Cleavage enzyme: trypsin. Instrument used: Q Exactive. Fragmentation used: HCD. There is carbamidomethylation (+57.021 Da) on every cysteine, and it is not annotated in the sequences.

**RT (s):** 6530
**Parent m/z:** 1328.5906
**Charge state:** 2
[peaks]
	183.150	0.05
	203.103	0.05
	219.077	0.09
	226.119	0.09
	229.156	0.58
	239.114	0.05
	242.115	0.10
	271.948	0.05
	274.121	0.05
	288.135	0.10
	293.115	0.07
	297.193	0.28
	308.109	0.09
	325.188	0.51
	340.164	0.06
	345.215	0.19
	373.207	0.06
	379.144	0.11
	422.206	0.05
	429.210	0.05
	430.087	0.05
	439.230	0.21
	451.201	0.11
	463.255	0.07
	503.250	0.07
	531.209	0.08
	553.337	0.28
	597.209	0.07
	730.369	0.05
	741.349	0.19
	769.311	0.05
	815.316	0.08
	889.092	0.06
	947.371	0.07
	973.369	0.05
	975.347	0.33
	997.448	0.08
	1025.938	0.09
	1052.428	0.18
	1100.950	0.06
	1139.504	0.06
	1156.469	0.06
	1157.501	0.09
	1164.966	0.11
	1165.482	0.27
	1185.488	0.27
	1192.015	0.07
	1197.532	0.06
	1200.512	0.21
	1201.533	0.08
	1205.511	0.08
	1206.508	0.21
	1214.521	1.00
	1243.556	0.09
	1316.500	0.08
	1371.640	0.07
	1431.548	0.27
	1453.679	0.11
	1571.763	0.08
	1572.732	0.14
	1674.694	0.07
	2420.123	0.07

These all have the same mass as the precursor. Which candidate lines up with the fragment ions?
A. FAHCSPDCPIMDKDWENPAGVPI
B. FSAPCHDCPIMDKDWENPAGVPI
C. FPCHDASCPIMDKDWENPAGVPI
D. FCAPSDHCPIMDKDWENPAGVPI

D; FCAPSDHCPIMDKDWENPAGVPI. Match counts for b and y ions: 12 for A, 12 for B, 13 for C and 15 for D.

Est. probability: 99%
Peak identities: y2+ 229.16, y6+ 553.34, y20++ 1139.50, b2+ 308.11, b3+ 379.14, b7+ 815.32, b8+ 975.35, b10+ 1185.49, b11+ 1316.50, b12+ 1431.55, b14+ 1674.69, b17++ 1052.43, b18++ 1100.95, b20++ 1164.97, b21++ 1214.52, y13-H2O+ 1453.68, b20-NH3++ 1156.47, b21-H2O++ 1205.51, internal PAG 226.12, internal PAGV 325.19, internal NPAG 340.16, internal PSDHC 597.21